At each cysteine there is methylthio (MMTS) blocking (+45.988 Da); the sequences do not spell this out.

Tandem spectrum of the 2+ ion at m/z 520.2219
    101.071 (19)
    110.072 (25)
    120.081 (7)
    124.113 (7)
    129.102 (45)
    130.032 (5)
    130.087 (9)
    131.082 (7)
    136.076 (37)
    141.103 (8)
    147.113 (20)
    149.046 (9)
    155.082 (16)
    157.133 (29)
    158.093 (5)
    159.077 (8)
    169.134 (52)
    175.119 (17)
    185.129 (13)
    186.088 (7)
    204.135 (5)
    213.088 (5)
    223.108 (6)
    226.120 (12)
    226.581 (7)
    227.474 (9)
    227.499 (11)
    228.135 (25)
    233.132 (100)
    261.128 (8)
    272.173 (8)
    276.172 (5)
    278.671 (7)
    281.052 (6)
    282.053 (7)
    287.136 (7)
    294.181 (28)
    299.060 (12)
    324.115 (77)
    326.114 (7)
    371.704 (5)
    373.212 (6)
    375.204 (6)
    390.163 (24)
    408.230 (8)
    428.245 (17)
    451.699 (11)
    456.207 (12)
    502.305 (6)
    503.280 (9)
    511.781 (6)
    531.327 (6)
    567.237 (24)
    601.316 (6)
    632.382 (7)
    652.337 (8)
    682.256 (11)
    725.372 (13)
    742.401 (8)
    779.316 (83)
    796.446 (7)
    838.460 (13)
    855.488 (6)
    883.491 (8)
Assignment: M[Oxidation]LPDKDCR
Match probability: 99%
Mods: oxidation on M1 | Molecular formula: C40H70N12O14S3 | Cleavages seen: 5 of 7 | From protein: Cofilin-1 (CFL1, P23528) | Protein positions: 74-81 | Measured neutral mass: 1038.429 Da | Order not shown by the fragments: M1-L2, K5-D6
Peak annotations:
y1 +R: 175.119
y2 +C: 324.115
y4 +KD: 567.237
y5 +D: 682.256
y6 +P: 779.316
y6 2+: 390.163
b2 +M[Oxidation]L: 261.128
y1-NH3: 158.093
b3-CH4SO: 294.181
a2: 233.132
PDKD internal: 456.207

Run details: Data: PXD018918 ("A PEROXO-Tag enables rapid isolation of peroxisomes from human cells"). The biological material was derived from Homo sapiens. The study introduces a peroxisome-targeted 3XHA epitope tag (PEROXO-Tag) and an anti-HA immunoprecipitation workflow for rapid isolation of peroxisomes from HEK293T cells, characterised by proteomics. Recorded for this sample: strain: HEK293T; material: whole-cell lysate; extract: none (whole-cell digest); pool: Control-PEROXO and HA-PEROXO cells combined, high pH fractionated. Proteins were subjected to digestion with trypsin. Analysis was carried out on Q Exactive HF-X.